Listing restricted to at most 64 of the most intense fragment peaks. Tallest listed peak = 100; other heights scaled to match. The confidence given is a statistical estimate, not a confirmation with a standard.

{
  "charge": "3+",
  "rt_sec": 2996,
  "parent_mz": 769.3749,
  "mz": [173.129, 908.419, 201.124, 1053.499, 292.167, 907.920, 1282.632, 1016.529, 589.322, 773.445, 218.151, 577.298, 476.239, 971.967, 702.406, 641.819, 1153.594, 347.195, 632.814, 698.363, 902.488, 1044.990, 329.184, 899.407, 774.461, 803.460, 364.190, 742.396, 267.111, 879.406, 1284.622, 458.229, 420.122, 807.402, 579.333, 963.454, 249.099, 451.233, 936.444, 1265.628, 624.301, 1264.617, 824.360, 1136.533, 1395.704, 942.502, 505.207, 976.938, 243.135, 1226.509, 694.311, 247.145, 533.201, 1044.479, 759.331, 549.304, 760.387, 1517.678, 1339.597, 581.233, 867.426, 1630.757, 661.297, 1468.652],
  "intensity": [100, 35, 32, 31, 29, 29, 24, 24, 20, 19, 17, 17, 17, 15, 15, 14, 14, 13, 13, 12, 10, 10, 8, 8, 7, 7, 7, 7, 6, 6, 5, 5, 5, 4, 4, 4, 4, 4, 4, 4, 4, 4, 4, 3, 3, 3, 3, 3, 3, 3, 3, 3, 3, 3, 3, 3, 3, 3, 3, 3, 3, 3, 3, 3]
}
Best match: TVYKGPNC[+47.9847]IEHNEALLEEAK
Confidence in the match: 0.85
Modifications: trioxidation on C8; Error: +5.7 ppm; Intensity explained: 86%; From protein: Receptor-interacting serine/threonine-protein kinase 1 (RIPK1, Q13546); Protein positions: 46-65; Organism: Homo sapiens; Order not shown by the fragments: T1-V2, P6-C8, A19-K20
Peaks accounted for:
- 173.13: a2
- 201.12: b2
- 218.15: y2
- 243.14: internal IE
- 249.10: internal EH-H2O
- 267.11: internal EH
- 292.17: internal YK
- 329.18: y3-H2O
- 347.20: y3
- 364.19: b3
- 420.12: internal GPNC[+47.9847]
- 458.23: y4-H2O
- 476.24: y4
- 549.30: b5
- 577.30: y10²⁺
- 589.32: y5
- 632.81: y11-H2O²⁺
- 641.82: y11²⁺
- 694.31: b12-NH3²⁺
- 698.36: y12²⁺
- 702.41: y6
- 742.40: b7-H2O
- 773.45: y7
- 879.41: y15²⁺
- 899.41: y16-NH3²⁺
- 902.49: y8
- 907.92: y16²⁺
- 908.42: y16²⁺ M+1
- 963.45: y17-NH3²⁺
- 971.97: y17²⁺
- 1016.53: y9
- 1044.99: b18²⁺
- 1053.50: y18²⁺
- 1153.59: y10
- 1264.62: y11-H2O
- 1265.63: y11-H2O M+1
- 1282.63: y11

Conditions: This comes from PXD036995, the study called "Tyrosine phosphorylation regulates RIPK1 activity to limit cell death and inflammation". Organism(s): Homo sapiens. Digested with trypsin. Instrument: Orbitrap Fusion; fragmentation: HCD.